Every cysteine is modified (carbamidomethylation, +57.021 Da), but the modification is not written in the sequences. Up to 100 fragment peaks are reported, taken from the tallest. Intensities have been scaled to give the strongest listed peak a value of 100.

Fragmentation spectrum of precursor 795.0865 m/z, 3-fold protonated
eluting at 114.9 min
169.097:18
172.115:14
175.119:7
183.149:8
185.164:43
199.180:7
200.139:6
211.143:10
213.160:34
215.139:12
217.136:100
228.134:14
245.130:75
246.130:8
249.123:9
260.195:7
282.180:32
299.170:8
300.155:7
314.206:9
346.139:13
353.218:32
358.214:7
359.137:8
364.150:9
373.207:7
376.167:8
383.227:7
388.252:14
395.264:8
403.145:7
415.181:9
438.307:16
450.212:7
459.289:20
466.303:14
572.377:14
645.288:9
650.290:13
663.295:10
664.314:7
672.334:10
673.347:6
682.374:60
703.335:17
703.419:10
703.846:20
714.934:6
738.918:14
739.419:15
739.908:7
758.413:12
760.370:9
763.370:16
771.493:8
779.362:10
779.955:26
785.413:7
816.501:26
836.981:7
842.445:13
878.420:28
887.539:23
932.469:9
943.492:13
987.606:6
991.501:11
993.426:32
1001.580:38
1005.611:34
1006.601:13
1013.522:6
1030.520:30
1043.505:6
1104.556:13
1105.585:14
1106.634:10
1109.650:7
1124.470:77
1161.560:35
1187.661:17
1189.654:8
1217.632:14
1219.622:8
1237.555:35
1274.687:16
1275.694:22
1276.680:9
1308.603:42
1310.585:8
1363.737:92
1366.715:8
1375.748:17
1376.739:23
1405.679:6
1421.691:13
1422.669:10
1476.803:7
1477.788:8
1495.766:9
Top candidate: MLLGEDTFLPCTPHGIVELLK (prob. 90%)
Modified residues: only the fixed ones | Molecular formula: C108H175N25O31S2 | Mass error: +2.1 ppm | Explained intensity: 29% | Bonds covered: 8 of 20 | Protein match: Bifunctional protein FolD (folD, A0ABN3ZBN6) | Location: 130-150 | Organism: Bacillus atrophaeus
Peaks accounted for: 260.195 y2; 771.493 y7; 1005.611 y9; 1363.737 y12; 682.374 y12(2+); 1476.803 y13; 738.918 y13(2+); 1013.522 y18(2+); 245.130 b2; 358.214 b3; 760.370 b7; 987.606 y9-18; 932.469 b17-18(2+); 217.136 a2; 300.155 int(LGE); 346.139 int(DTF-18); 359.137 int(PCT); 364.150 int(DTF); 403.145 int(GEDT); 415.181 int(LGED); 739.419 y13(2+) isotope

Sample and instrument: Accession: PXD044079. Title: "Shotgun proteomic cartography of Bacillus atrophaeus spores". Organism: Bacillus atrophaeus ATCC 9372. Sample conditions: strain: ATCC 9372; material: spores; extract: SDS-PAGE single band, trypsin digest. The proteins underwent trypsin digestion. Measurements were performed with Q Exactive HF as the instrument.